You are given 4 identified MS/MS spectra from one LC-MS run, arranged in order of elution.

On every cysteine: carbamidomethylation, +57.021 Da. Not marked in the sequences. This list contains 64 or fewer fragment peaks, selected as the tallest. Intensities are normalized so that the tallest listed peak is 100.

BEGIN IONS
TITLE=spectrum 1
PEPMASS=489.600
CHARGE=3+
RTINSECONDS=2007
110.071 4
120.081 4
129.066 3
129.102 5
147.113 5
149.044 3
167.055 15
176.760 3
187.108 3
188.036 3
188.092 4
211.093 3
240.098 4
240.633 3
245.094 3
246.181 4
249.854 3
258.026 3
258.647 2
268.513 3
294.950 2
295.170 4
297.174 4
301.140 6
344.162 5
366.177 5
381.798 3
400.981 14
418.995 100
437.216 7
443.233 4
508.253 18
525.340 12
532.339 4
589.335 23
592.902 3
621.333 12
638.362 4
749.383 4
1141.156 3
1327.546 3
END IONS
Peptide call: VEHAALQQPM[+15.9949]VVK isolated at M+1
Assignment confidence: 95%
Other possibilities: none in contention
Monoisotopic mass: 1464.7759 Da; Neutral mass: 1465.778 Da (M+1 peak)
Peak labels:
110.071  immonium H
129.102  y1-H2O
147.113  y1
246.181  y2
295.170  y5++
344.162  internal PM[+15.9949]V
366.177  b3
437.216  b4
443.233  internal PM[+15.9949]VV
508.253  b5
525.340  y5-CH4SO
589.335  y5
621.333  b6
749.383  b7

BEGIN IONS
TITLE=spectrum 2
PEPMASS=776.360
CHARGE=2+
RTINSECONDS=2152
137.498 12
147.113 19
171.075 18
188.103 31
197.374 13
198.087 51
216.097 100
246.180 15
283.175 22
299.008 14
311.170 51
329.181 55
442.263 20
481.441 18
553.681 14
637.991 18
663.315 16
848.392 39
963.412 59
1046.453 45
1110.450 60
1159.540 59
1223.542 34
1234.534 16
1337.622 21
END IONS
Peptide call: NTILM[+15.9949]N[+0.9840]GQCQEVK
Assignment confidence: 99%
Other possibilities: none in contention
Monoisotopic mass: 1550.7069 Da; Neutral mass: 1550.705 Da
Peak labels:
147.113  y1
188.103  a2
198.087  b2-H2O
216.097  b2
246.180  y2
311.170  b3-H2O
329.181  b3
442.263  b4
663.315  y5
848.392  y7
963.412  y8
1046.453  y9-CH4SO
1110.450  y9
1159.540  y10-CH4SO
1223.542  y10

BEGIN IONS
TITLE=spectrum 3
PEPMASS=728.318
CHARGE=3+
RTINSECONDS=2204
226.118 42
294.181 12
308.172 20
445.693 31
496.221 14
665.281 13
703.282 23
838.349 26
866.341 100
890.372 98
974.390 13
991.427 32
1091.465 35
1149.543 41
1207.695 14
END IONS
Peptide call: DRVDCGYPQVTPEQCNSR isolated at M+2
Assignment confidence: 90%
Other possibilities: none in contention
Monoisotopic mass: 2179.9375 Da; Neutral mass: 2181.932 Da (M+2 peak)
Peak labels:
226.118  internal PQ
445.693  y7++
496.221  y8++
703.282  b6
838.349  a7
866.341  b7
890.372  y7
974.390  y8-NH3
991.427  y8
1091.465  b9

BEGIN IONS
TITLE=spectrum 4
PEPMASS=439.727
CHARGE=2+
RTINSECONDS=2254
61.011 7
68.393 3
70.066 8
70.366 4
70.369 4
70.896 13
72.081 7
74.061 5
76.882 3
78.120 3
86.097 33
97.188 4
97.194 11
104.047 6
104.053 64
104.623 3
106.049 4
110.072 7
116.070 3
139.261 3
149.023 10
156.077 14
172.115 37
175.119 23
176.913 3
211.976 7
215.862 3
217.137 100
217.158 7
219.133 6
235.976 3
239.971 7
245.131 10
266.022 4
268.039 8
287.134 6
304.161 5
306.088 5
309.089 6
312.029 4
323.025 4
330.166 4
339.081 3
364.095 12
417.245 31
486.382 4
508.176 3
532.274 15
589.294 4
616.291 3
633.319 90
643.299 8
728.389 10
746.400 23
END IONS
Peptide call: MLTDLER isolated at M+1
Assignment confidence: 99%
Other possibilities: none in contention
Monoisotopic mass: 876.4375 Da; Neutral mass: 877.439 Da (M+1 peak)
Peak labels:
74.061  immonium T
86.097  immonium L/I
104.053  immonium M
175.119  y1
217.137  a2
245.131  b2
287.134  y2-NH3
304.161  y2
330.166  internal LTD
417.245  y3
532.274  y4
616.291  y5-NH3
633.319  y5
728.389  y6-H2O
746.400  y6

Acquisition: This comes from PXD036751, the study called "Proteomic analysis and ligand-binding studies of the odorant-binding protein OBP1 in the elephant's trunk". The sample analysed here came from Loxodonta africana. Proteolysis was carried out with trypsin. Instrument used: Q Exactive Plus. Fragmentation used: HCD.